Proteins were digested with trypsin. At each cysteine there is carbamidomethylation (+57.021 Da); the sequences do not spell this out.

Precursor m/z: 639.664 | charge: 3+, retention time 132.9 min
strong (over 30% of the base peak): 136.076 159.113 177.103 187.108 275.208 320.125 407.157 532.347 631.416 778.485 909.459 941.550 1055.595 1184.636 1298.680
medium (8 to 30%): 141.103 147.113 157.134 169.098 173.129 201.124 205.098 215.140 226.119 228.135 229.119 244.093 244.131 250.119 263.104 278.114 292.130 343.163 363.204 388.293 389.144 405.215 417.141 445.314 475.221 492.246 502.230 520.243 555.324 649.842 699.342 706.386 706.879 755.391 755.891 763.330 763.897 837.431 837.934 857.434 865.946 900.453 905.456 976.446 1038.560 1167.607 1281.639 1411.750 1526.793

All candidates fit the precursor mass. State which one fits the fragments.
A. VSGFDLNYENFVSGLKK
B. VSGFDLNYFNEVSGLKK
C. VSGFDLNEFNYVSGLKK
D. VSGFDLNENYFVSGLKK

The answer is D. Match counts for b and y ions: 19 for A, 18 for B, 19 for C and 22 for D.

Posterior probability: 0.99
Identified fragments: 147.113 y1 | 275.208 y2 | 388.293 y3 | 445.314 y4 | 532.347 y5 | 631.416 y6 | 778.485 y7 | 941.550 y8 | 1055.595 y9 | 1184.636 y10 | 1298.680 y11 | 649.842 y11 2+ | 1411.750 y12 | 706.386 y12 2+ | 1526.793 y13 | 763.897 y13 2+ | 837.431 y14 2+ | 865.946 y15 2+ | 909.459 y16 2+ | 187.108 b2 | 244.131 b3 | 976.446 b9 | 1038.560 y9-NH3 | 1167.607 y10-NH3 | 1281.639 y11-NH3 | 755.391 y13-NH3 2+ | 857.434 y15-NH3 2+ | 900.453 y16-H2O 2+ | 169.098 b2-H2O | 226.119 b3-H2O | 159.113 a2 | 177.103 int GF-CO | 201.124 int DL-CO | 205.098 int GF | 228.135 int LN | 229.119 int DL | 244.093 int NE | 250.119 int NY-CO | 263.104 int FD | 278.114 int NY | 292.130 int SGF | 320.125 int GFD | 343.163 int DLN | 389.144 int ENY-H2O | 407.157 int ENY | 136.076 imm(Y) | 755.891 y13-NH3 2+ isotope | 837.934 y14 2+ isotope